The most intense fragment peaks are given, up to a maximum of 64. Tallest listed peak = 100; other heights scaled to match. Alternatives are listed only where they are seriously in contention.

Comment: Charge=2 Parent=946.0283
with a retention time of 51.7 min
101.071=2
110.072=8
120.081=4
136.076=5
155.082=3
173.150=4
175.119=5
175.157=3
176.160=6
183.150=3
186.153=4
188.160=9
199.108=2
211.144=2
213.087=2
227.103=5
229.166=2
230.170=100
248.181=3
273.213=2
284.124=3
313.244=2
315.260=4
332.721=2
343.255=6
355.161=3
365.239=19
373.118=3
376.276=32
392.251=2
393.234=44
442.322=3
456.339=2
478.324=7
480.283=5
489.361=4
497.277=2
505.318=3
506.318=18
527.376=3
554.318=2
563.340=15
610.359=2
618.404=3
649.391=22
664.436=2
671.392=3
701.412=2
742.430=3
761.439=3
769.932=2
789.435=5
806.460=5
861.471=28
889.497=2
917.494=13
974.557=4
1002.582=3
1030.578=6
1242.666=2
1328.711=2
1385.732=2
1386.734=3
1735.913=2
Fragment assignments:
- 376.28: y1
- 489.36: y2
- 649.39: y3
- 861.47: y5
- 974.56: y6
- 1328.71: y9
- 1385.73: y10
- 393.23: b1
- 506.32: b2
- 563.34: b3
- 789.44: b5
- 917.49: b6
- 1030.58: b7
- 1242.67: b9
- 365.24: a1
- 478.32: a2
- 761.44: a5
- 889.50: a6
- 1002.58: a7
- 155.08: int(GP)
- 183.15: int(LP-CO)
- 199.11: int(PE-CO)
- 211.14: int(LP)
- 213.09: int(PD)
- 227.10: int(PE)
- 284.12: int(GPE)
- 355.16: int(PEQ)
- 373.12: int(PDC(+57.02))
- 101.07: immonium Q
- 136.08: immonium Y
- 230.17: tag ion
- 1386.73: y10 isotope
Best match: (+229.16)-YLGPEQLPDC(+57.02)LK(+229.16)
Reliability: 99%
Other possibilities: -
PTMs: a TMT 6/10/11-plex tag on the N-terminus, carbamidomethylation on C10 and a TMT 6/10/11-plex tag on K12
Chemical formula: C80[13C]8H141N17[15N]2O24S
Mass error: +5.0 ppm
Share of listed intensity explained: 77%
Cleavages seen: 9 of 11
Measured neutral mass: 1890.042 Da
Residues whose order the peaks leave open: P4-E5, P8-D9

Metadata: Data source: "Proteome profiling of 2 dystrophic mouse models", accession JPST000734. Sample species: Mus musculus. Sample details: strain: C57BL/6 background; material: tibialis anterior muscle; health: mixed: healthy and Duchenne muscular dystrophy models; time: 16 weeks of age; multiplexed genotypes: wild type, mdx, mdx52 (3 mice each); fraction: IEF fraction 39. Enzyme used for proteolysis: trypsin. The measurements used Q Exactive as the mass spectrometer and HCD for fragmentation.